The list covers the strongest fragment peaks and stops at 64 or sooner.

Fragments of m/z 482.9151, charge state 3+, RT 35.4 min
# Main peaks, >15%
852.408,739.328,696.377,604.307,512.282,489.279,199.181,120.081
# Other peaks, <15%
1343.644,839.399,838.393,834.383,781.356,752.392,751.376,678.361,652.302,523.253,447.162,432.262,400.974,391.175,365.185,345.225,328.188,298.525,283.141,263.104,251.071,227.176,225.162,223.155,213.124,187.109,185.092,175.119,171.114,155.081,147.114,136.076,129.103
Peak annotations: {"120.081": "F immonium", "155.081": "int(GP)", "171.114": "int(GL)", "175.119": "y1", "185.092": "int(PS)", "263.104": "int(FD)", "283.141": "int(GPGA)", "345.225": "y3", "432.262": "y4", "489.279": "y5", "512.282": "b6", "604.307": "y6", "678.361": "b8-H2O", "696.377": "b8", "751.376": "y7", "838.393": "y8"}
Leading candidate: KGPGATPSFDGSGLR
Reliability: 99%
Modified residues: none
Chemical formula: C62H99N19O21
Bond coverage: 8 of 14
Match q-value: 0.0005
Protein's organism: Aspergillus oryzae
Residues the ladder does not order: K1-T6, G13-L14

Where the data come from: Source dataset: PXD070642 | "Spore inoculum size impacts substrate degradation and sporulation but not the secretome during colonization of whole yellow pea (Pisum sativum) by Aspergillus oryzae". The study covers Lathyrus oleraceus and Aspergillus oryzae RIB40. Sample conditions: material: aqueous extract of colonized pea; time: 7 days; medium: whole yellow pea (solid-state fermentation). Digested with trypsin. These spectra were measured on Orbitrap Exploris 480.